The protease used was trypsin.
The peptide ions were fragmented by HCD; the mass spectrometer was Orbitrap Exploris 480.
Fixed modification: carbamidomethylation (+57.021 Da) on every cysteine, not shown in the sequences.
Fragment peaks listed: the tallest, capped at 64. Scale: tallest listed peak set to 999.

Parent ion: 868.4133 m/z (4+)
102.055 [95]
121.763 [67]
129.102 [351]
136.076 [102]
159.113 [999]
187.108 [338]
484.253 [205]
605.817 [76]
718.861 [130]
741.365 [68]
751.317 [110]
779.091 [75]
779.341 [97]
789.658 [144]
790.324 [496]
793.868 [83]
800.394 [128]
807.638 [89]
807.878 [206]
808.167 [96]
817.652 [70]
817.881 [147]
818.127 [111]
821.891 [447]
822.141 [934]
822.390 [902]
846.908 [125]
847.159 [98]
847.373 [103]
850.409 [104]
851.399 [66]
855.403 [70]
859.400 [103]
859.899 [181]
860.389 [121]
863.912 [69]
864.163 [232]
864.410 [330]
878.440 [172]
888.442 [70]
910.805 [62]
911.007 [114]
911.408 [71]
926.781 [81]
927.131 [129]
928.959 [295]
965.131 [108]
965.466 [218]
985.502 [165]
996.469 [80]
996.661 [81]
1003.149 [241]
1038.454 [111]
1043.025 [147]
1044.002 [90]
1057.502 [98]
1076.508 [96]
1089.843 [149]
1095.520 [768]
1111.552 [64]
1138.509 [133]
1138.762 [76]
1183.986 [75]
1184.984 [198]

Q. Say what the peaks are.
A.
imm. E 102.055
imm. Y 136.076
a2 159.113
b2 187.108
y8 2+ 484.253
y10 2+ 605.817
y12 2+ 718.861
y19 3+ 741.365
b14 2+ 751.317
y13 2+ 800.394
y29 4+ 821.891
y29 4+ M+1 822.141
y29 4+ M+2 822.390
p-H2O 4+ 863.912
p-NH3 4+ 864.163
p-NH3 4+ M+1 864.410
y15 2+ 878.440
y23 3+ 888.442
y24 3+ 926.781
y16 2+ 928.959
y25 3+ 965.131
y25 3+ M+1 965.466
y17 2+ 985.502
y26 3+ 1003.149
y18 2+ 1043.025
y27 3+ 1057.502
y28 3+ 1076.508
y29 3+ 1095.520
y19 2+ 1111.552

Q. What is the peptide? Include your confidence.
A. SVGGYNDDANKQHDITGVYPEKDTGRHHFGR
Assignment confidence: 99%
Alternative assignments: none close